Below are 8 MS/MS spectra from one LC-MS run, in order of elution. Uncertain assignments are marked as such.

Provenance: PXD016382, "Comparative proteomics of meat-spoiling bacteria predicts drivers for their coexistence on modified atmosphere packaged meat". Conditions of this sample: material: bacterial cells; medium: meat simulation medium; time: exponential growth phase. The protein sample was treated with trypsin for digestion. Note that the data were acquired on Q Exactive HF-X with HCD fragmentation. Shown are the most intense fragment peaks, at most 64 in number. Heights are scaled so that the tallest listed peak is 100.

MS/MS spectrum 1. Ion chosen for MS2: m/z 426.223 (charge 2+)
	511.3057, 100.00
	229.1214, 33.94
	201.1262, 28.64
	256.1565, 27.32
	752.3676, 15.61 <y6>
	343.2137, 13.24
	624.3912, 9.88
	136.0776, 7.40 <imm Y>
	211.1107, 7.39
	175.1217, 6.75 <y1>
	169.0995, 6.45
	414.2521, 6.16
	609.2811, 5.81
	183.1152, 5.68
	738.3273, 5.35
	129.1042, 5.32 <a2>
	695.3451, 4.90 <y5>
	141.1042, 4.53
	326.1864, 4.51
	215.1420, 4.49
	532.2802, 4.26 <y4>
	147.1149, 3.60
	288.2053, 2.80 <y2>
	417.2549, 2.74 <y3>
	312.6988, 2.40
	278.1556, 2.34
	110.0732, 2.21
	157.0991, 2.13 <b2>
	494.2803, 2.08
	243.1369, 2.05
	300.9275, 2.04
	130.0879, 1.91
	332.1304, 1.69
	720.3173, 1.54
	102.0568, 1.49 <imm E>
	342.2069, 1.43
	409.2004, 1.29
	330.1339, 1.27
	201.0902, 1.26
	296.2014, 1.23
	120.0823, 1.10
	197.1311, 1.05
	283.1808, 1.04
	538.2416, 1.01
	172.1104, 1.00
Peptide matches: {"VGYDEIR": "90%"}

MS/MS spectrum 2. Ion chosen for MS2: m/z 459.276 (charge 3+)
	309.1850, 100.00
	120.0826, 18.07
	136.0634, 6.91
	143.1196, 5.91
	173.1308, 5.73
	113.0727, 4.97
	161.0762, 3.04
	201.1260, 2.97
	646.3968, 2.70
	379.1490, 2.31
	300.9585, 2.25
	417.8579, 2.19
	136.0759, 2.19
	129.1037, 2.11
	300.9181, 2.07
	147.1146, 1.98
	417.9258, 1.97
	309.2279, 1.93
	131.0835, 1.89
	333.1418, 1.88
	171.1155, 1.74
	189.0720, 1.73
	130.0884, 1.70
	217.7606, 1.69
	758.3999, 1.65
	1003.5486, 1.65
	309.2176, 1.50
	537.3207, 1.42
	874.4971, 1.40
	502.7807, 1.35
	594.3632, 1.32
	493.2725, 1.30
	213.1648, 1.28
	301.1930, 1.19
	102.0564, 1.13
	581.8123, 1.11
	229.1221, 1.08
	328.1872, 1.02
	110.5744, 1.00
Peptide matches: not identified

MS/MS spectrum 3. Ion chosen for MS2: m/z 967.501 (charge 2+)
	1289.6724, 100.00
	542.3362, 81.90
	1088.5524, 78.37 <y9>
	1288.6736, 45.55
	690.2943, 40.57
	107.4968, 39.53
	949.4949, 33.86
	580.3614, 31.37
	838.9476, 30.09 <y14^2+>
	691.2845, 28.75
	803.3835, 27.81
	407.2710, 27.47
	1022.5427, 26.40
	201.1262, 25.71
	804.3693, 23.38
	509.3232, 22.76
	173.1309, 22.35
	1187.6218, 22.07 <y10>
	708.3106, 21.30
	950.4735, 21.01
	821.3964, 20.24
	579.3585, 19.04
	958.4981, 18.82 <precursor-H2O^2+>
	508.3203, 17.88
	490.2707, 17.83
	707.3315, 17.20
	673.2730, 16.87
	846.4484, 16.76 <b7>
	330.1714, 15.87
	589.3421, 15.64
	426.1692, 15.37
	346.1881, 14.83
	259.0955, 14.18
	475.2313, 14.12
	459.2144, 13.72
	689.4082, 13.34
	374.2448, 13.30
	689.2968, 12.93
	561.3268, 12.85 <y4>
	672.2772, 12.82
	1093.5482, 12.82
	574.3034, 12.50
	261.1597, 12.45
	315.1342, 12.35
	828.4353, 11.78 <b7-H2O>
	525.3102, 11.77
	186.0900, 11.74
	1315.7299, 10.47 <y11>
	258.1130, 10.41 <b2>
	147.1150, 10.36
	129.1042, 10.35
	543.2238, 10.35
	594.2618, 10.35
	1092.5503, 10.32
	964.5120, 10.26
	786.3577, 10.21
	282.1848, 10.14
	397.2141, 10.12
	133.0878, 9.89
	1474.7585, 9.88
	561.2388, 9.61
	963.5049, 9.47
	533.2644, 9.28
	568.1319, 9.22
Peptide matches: {"EQPTYKVPSLDDWSLR": "60%", "another sequence or form": "40%"}
Looks chimeric with: TLDEGQPVEFEIVEGNR [z=2] - 330.1714 is b3, 346.1881 is y3, 459.2144 is b4, 475.2313 is y4, 574.3034 is y5, 963.5049 is y8, 1092.5503 is y9, 1288.6736 is y11

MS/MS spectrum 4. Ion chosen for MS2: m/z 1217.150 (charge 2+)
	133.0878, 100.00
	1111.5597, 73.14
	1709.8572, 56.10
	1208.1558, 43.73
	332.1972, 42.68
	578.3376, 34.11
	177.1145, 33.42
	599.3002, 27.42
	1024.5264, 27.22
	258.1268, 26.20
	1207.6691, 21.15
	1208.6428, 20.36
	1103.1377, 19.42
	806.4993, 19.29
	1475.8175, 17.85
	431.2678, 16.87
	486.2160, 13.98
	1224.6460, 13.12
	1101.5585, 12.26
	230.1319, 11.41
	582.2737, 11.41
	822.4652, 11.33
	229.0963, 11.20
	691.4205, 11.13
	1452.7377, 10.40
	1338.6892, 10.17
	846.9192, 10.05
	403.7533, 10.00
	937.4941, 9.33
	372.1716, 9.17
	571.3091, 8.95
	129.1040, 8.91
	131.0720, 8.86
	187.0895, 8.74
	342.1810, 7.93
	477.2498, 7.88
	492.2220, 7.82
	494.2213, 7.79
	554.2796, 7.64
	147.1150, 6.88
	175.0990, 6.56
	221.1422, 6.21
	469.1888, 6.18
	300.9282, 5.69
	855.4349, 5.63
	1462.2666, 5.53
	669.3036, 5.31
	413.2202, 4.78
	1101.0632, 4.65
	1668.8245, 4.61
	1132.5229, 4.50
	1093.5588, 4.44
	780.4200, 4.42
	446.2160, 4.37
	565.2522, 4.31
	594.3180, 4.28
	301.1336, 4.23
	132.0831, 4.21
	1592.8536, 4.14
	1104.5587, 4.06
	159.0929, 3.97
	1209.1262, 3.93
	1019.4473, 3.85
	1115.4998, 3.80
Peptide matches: no peptide assigned

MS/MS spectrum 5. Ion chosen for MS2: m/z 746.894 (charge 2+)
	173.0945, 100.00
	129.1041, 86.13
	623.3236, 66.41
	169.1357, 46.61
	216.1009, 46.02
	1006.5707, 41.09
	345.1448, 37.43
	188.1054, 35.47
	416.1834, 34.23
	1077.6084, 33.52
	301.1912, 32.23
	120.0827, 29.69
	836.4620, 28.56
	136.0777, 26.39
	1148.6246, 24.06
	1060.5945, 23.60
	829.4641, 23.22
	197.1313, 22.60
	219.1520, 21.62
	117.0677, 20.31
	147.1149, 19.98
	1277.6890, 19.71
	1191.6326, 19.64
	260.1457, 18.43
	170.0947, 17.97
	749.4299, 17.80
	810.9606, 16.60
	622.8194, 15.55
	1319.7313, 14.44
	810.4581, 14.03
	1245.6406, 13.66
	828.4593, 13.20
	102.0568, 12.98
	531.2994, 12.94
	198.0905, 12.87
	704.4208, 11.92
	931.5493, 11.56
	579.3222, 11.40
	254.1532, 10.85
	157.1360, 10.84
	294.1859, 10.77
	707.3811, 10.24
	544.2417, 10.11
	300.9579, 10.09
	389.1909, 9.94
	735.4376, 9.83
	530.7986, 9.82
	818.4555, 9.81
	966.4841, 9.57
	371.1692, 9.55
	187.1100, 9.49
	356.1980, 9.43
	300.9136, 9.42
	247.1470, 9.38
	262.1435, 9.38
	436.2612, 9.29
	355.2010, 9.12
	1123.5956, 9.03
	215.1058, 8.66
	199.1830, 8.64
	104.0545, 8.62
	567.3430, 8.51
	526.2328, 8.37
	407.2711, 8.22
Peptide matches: no reliable match

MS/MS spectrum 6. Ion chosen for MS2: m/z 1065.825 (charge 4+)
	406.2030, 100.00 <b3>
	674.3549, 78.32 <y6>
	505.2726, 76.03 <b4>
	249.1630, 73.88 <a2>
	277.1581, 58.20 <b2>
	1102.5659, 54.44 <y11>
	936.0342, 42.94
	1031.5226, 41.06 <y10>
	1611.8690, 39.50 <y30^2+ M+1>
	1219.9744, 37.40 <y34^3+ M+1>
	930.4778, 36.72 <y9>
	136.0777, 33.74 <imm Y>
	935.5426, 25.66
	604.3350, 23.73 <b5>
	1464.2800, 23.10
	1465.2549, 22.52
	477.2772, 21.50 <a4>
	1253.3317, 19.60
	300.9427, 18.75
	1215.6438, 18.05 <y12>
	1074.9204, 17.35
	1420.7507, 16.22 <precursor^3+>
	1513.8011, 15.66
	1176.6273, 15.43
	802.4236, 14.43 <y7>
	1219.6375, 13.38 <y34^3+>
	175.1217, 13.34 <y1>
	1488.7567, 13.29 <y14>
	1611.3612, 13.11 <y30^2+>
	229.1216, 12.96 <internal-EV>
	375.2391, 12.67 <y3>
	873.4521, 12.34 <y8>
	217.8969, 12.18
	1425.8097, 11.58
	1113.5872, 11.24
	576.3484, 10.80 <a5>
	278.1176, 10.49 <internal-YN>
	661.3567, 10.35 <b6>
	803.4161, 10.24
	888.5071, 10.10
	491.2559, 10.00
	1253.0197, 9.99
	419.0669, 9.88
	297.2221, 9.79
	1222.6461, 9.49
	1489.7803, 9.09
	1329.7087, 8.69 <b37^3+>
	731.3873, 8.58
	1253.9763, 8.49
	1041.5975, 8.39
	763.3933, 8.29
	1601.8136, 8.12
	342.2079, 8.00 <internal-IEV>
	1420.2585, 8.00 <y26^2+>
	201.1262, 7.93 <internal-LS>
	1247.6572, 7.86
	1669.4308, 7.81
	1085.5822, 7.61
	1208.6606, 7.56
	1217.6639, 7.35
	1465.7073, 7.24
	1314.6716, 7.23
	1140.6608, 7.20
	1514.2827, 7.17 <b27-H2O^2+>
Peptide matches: {"YIEVVGTYNPVVSPAEVKVEEEKVLSWLATGAQPSDTVR": "90%"}

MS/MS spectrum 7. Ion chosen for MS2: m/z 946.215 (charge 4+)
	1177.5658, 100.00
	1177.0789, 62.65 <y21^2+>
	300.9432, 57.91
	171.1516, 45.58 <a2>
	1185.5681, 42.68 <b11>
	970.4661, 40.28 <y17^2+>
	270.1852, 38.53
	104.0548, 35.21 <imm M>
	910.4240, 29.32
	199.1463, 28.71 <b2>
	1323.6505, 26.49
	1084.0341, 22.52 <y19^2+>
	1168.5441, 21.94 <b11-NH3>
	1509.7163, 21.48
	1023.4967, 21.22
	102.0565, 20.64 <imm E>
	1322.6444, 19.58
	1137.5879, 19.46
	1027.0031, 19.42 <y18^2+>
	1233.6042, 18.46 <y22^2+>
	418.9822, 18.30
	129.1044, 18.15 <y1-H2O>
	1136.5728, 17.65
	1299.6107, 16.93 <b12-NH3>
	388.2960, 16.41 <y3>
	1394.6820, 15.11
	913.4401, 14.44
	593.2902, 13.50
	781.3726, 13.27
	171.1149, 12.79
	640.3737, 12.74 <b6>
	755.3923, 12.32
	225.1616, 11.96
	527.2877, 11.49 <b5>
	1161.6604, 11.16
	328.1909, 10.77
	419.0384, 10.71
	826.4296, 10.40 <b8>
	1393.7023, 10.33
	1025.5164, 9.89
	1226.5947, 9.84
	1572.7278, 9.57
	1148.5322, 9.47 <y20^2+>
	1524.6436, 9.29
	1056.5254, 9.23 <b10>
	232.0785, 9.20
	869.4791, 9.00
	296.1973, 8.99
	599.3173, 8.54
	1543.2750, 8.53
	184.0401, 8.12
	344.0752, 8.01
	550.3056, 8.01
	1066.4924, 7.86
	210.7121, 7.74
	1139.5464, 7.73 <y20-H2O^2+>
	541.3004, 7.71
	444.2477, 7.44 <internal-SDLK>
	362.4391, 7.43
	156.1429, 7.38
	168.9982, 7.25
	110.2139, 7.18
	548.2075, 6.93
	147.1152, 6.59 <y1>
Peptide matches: {"VVVNDIADTEEMLGENLDSDMAEMAKEELSDLKK": "90%"}

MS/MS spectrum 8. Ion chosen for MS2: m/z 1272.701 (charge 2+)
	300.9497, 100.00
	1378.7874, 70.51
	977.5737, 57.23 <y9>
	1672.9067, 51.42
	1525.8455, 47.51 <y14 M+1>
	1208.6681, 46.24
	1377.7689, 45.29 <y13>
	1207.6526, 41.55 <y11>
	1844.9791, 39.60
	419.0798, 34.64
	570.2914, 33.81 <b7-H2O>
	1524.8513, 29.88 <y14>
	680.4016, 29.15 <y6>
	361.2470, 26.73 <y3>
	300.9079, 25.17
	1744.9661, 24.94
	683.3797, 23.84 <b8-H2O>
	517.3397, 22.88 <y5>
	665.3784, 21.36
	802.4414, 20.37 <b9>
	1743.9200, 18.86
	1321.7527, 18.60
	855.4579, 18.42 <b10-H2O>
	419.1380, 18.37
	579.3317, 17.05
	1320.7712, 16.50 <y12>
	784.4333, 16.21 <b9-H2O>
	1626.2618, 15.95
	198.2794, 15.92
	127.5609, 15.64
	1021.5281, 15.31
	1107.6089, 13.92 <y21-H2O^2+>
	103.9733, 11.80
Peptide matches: {"ALAGSSTLTAFFGITEPTVYGVTLK": "90%"}